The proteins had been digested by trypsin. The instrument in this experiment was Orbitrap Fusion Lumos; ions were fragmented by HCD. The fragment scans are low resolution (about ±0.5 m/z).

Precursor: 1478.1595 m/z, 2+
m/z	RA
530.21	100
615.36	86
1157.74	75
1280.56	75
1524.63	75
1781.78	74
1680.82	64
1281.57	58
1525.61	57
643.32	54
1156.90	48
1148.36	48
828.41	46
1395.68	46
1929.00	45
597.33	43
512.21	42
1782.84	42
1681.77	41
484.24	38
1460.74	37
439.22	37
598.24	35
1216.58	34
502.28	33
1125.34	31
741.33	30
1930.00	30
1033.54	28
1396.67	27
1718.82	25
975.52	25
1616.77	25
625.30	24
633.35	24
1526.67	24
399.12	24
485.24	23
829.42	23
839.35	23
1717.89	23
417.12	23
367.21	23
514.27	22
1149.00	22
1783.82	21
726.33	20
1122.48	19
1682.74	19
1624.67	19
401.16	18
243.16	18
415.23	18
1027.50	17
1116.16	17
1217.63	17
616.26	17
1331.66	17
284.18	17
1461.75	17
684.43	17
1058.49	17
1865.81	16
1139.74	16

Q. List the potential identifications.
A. LEGDDIPVSTFTGVEDGTFM(+15.99)SGSSAYEK
Chance of being right: 99%

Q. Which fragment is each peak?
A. 439.22 = y3, 597.33 = y5, 684.43 = y6, 741.33 = y7, 828.41 = y8, 975.52 = y9, 1122.48 = y10, 1280.56 = y12, 1395.68 = y13, 1524.63 = y14, 1680.82 = y16, 1781.78 = y17, 1929.00 = y18, 1156.90 = y22²⁺, 243.16 = b2, 415.23 = b4, 530.21 = b5, 643.32 = b6, 839.35 = b8, 1027.50 = b10, 512.21 = b5-H2O, 625.30 = b6-H2O, 502.28 = a5, 615.36 = a6, 829.42 = y8+i, 1281.57 = y12+i, 1396.67 = y13+i, 1525.61 = y14+i, 1681.77 = y16+i, 1782.84 = y17+i, 1930.00 = y18+i

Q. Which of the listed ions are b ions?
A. b2, b4, b5, b6, b8 and b10.